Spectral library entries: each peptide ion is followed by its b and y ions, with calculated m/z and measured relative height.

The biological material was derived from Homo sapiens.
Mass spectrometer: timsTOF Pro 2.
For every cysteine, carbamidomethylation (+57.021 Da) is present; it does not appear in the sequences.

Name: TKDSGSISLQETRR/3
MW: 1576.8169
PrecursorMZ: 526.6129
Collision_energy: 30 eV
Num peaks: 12
345.177 31 b3
401.730 38 y6++
432.268 19 y3
545.304 26 y9++
573.815 49 y10++
617.331 30 y11++
674.844 100 y12++
689.346 35 b7
689.369 31 y5
738.892 9 y13++
776.378 23 b8
1002.569 22 y8

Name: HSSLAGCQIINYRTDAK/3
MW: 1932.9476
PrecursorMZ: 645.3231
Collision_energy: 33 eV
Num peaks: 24
225.098 48 b2
357.155 34 b7++
421.185 52 b8++
477.727 62 b9++
496.251 32 b5
553.273 54 b6
590.326 49 y5
611.333 51 y10++
713.304 47 b7
719.859 18 y12++
753.389 44 y6
755.378 48 y13++
811.920 100 y14++
841.362 34 b8
855.436 54 y15++
858.910 78 b15++
867.432 56 y7
894.428 38 b16++
898.952 55 y16++
954.446 11 b9
980.516 26 y8
1093.600 38 y9
1221.659 21 y10
1438.711 27 y12

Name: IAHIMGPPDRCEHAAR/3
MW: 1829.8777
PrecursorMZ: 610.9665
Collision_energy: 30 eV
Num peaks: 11
322.187 76 b3
435.271 28 b4
450.217 61 y7++
566.312 29 b5
604.783 51 y10++
623.333 28 b6
633.294 53 y11++
698.814 100 y12++
755.356 80 y13++
823.886 43 y14++
859.404 6 y15++

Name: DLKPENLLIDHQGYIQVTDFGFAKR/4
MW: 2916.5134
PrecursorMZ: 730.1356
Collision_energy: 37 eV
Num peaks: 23
303.214 79 y2
363.208 78 y6++
374.251 57 y3
420.722 45 y7++
471.246 52 y8++
576.319 22 b10++
578.341 72 y5
584.809 55 y10++
697.352 9 b6
725.409 38 y6
737.388 23 b13++
751.394 80 y13++
810.436 18 b7
818.920 50 b14++
840.436 52 y7
875.462 61 b15++
923.520 50 b8
939.491 46 b16++
941.466 100 y16++
941.484 85 y8
1036.604 6 b9
1040.552 35 y9
1151.631 34 b10

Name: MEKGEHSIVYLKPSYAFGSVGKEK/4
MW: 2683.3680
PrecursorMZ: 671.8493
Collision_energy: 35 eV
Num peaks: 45
276.155 32 y2
352.701 36 y7++
356.658 37 b6++
400.174 50 b7++
404.250 22 y3
426.235 37 y8++
456.716 40 b8++
461.272 15 y4
461.753 64 y9++
506.250 39 b9++
543.285 49 y10++
560.340 29 y5
575.249 11 b5
586.801 4 y11++
587.782 44 b10++
635.327 100 y12++
644.324 78 b11++
647.372 66 y6
699.375 31 y13++
704.394 99 y7
708.371 26 b12++
712.308 27 b6
755.917 83 y14++
799.340 26 b7
800.414 32 b14++
837.448 52 y15++
851.462 49 y8
881.945 24 b15++
886.983 41 y16++
912.424 24 b8
917.464 30 b16++
922.499 26 y9
943.525 9 y17++
987.041 23 y18++
1011.493 40 b9
1019.509 29 b18++
1055.570 19 y19++
1063.025 25 b19++
1085.563 32 y10
1148.602 19 y21++
1172.595 40 y11
1174.556 33 b10
1269.639 30 b23++
1269.647 31 y12
1287.640 13 b11

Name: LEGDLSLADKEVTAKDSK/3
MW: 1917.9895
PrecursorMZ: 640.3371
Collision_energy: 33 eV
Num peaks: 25
234.145 44 y2
243.134 52 b2
300.155 20 b3
349.172 31 y3
415.182 53 b4
477.267 51 y4
503.282 40 y9++
521.774 25 b10++
528.266 34 b5
548.304 62 y5
615.298 18 b6
649.352 58 y6
652.856 58 y12++
696.372 40 y13++
748.420 26 y7
752.914 26 y14++
810.428 32 y15++
838.939 65 y16++
843.433 48 b16++
886.949 43 b17++
903.460 100 y17++
914.447 14 b9
1005.557 33 y9
1120.584 17 y10
1191.622 10 y11

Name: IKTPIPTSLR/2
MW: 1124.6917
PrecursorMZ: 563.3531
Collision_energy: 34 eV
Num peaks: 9
343.234 39 b3
375.235 19 y3
476.283 15 y4
553.371 16 b5
573.336 62 y5
686.420 21 y6
783.472 100 y7
884.520 56 y8
1012.615 7 y9